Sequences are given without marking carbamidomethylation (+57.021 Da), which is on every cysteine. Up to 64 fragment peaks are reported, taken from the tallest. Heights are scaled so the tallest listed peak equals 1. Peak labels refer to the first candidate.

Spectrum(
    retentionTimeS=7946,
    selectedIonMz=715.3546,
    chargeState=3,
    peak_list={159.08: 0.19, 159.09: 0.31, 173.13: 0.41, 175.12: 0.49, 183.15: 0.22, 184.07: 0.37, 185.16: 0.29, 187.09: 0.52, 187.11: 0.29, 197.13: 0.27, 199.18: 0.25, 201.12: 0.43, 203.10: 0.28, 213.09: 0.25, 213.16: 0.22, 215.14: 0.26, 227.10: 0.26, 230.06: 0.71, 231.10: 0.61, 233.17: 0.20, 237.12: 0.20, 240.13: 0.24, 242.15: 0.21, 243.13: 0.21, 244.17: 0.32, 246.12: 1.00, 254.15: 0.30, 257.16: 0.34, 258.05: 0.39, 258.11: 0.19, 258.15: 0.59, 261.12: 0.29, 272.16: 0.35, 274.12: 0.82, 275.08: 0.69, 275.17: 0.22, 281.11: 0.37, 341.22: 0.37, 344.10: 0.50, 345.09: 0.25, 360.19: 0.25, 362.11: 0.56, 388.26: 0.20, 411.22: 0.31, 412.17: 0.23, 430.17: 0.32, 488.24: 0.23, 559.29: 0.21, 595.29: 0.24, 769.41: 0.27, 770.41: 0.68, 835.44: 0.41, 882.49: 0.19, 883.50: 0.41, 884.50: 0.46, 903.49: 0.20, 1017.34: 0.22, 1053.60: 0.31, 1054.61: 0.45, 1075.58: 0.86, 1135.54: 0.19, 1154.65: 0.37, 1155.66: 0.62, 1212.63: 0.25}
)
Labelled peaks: int(GLA) (242.15); y2-H2O (257.16); b2-NH3 (258.05); y2-NH3 (258.15); b2 (275.08); y2 (275.17); b3-H2O (344.10); b3-NH3 (345.09); b3 (362.11); y3 (388.26); y15++ (835.44); y9 (1075.58); y10 (1212.63)
Proposed sequence: CNSISEGLAHPDLTNFLQK (prob. 90%)
PTMs: only the fixed ones | Chemical formula: C92H146N26O31S | Calculated monoisotopic mass: 2143.0368 Da | Backbone bonds with an ion: 7 of 18 | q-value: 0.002 | Protein match: Nucleolar protein 56 (nol-56, Q21276) | Residues: 66-84 | Taxon: Caenorhabditis elegans | Measured neutral mass: 2143.042 Da

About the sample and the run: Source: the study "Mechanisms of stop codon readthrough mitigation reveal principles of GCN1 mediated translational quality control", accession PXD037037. Species listed for the study: Caenorhabditis elegans and Homo sapiens. The digesting enzyme was trypsin. Fragmentation was carried out by HCD, with Q Exactive HF as the instrument.